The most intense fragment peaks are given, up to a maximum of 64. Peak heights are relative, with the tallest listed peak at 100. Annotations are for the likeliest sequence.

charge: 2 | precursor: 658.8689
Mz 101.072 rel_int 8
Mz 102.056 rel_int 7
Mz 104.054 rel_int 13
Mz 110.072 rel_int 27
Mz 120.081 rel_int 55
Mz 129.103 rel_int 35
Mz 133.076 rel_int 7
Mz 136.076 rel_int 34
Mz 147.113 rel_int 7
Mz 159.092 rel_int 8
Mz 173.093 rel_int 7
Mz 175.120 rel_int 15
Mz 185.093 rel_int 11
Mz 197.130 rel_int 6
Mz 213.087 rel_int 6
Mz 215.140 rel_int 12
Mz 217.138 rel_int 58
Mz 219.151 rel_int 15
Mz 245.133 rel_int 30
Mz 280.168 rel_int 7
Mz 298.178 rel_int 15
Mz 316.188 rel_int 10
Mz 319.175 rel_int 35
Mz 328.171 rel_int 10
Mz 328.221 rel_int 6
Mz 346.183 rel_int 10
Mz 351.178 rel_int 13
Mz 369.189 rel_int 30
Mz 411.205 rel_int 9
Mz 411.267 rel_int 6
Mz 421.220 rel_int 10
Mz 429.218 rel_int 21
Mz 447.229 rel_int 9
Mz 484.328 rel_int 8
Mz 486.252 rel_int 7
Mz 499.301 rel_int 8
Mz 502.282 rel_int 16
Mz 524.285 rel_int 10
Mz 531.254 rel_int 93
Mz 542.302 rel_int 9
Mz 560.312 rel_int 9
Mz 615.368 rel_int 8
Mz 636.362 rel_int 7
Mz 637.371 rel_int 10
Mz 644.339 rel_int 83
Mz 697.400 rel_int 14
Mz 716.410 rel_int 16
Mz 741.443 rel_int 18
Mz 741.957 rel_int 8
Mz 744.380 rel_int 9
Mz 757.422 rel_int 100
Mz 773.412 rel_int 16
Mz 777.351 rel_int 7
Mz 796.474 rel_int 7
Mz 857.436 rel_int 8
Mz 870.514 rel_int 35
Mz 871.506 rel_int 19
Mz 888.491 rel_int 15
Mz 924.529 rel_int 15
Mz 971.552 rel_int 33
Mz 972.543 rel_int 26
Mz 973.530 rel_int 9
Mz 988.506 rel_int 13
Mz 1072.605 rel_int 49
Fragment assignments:
175.120  y1
319.175  y3
531.254  y5
644.339  y6
757.422  y7
870.514  y8
971.552  y9
1072.605  y10
245.133  b2
346.183  b3
447.229  b4
560.312  b5
328.171  b3-H2O
429.218  b4-H2O
542.302  b5-H2O
217.138  a2
185.093  internal PD-CO
197.130  internal LT-H2O
213.087  internal PD
215.140  internal LT
298.178  internal LTT-H2O
316.188  internal LTT
104.054  immonium M
Putative peptide: MLTTLLLPDSGR
Estimated probability: 99%
Lower-ranked matches: none
PTMs: none
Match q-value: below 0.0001

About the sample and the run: Origin (species): Desulfofundulus sp. TPOSR. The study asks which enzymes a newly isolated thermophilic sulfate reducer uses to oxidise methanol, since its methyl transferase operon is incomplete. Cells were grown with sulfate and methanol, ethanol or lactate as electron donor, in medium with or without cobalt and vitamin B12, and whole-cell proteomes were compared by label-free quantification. Conditions of this sample: strain: TPOSR (DSM 110707); genome: GCF_011393055.1; material: cells; treatment: lactate (20 mM) as electron donor; time: mid-exponential phase. The peptides come from proteins digested with trypsin. Measured on Orbitrap Exploris 480 (HCD).